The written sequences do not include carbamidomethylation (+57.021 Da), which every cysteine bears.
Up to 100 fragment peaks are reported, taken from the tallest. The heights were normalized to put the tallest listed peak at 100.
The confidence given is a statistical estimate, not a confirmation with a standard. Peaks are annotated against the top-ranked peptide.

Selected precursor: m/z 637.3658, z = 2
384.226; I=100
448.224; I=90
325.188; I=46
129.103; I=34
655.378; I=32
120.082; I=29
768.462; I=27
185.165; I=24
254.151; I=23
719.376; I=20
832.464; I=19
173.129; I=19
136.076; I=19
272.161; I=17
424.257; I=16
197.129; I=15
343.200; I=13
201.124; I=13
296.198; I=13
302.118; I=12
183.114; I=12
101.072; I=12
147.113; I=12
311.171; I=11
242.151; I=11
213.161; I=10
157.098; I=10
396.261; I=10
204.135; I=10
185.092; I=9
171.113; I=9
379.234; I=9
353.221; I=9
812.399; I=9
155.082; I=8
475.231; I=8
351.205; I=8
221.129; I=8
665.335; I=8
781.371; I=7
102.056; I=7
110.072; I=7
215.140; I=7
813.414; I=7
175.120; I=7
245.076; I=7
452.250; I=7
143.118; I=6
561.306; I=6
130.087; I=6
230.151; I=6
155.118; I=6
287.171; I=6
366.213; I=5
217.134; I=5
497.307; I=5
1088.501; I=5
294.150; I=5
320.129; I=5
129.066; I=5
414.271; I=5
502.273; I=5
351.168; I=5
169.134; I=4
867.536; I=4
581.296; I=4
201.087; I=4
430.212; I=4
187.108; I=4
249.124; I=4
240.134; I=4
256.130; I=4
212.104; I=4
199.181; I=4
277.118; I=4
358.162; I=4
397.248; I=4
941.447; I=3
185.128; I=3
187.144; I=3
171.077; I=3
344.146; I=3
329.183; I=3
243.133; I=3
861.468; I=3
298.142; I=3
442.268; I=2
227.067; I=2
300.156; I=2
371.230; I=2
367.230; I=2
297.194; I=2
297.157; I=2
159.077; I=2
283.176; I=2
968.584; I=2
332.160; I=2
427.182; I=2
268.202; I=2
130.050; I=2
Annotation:
147.113  y(1) +K
294.150  y(2) +M[+15.9949]
351.168  y(3) +G
448.224  y(4) +P
561.306  y(5) +L
719.376  y(7) +GT
832.464  y(8) +I
129.066  b(2) +AG
242.151  b(3) +L
343.200  b(4) +T
442.268  b(5) +V
129.103  y(1)-H2O
130.087  y(1)-NH3
230.151  y(2)-CH4SO
277.118  y(2)-NH3
287.171  y(3)-CH4SO
384.226  y(4)-CH4SO
430.212  y(4)-H2O
497.307  y(5)-CH4SO
655.378  y(7)-CH4SO
768.462  y(8)-CH4SO
867.536  y(9)-CH4SO
968.584  y(10)-CH4SO
325.188  b(4)-H2O
424.257  b(5)-H2O
101.072  a(2)
414.271  a(5)
254.151  int GLT-H2O
272.161  int GLT
302.118  int PGM[+15.9949]
371.230  int GLTV
Putative IDs:
1) AGLTVIGTLPGM[+15.9949]K: very strong, 99%
Modified residues: oxidation on M12 | Chemical formula: C56H100N14O17S | Monoisotopic mass: 1272.7112 Da | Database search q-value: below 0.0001 | Source protein: Phosphate acetyltransferase (pta, A0A0B7GS72) | Protein positions: 136-148 | Order not fixed by the main ion series: A1-G2, G7-T8
Likely interfering peptide: SPFEFYAAQGR/2 at m/z 636.81, with y(1) 175.120, b(2) 185.092, b(3) 332.160, y(5) 502.273, y(6) 665.335, y(8) 941.447

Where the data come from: Sample conditions: material: cell pellet. The proteins underwent trypsin digestion. Acquired on Q Exactive.